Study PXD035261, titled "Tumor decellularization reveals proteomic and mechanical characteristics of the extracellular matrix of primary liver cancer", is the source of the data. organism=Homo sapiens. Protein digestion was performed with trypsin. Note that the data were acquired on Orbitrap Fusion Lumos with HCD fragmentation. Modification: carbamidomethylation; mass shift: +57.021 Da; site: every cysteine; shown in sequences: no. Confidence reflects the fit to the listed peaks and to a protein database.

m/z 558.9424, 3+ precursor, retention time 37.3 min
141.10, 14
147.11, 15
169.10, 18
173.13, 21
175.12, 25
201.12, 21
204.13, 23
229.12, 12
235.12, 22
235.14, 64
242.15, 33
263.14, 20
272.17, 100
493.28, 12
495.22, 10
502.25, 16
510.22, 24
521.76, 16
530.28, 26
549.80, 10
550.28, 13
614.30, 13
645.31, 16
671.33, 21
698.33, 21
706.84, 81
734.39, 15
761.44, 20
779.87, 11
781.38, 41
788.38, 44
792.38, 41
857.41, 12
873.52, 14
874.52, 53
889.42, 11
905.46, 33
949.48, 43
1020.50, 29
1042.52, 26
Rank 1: VYANGQHLFDFAHR
Estimated confidence: 99%
Could also be: none in contention
PTMs: none; Chemical formula: C77H107N23O20; Mass error: -0.5 ppm; Intensity explained: 43%; Cleavages seen: 10 of 13; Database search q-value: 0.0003; Protein match: Galectin-4 (LGALS4, P56470); Protein positions: 287-300; Species: Homo sapiens; Order taken from the database: G5-Q6, F11-H13
Ion assignments:
175.12  y1
530.28  y4
645.31  y5
792.38  y6
905.46  y7
1042.52  y8
521.76  y8++
614.30  y10++
671.33  y11++
706.84  y12++
788.38  y13++
263.14  b2
698.33  y12-NH3++
779.87  y13-NH3++
235.14  a2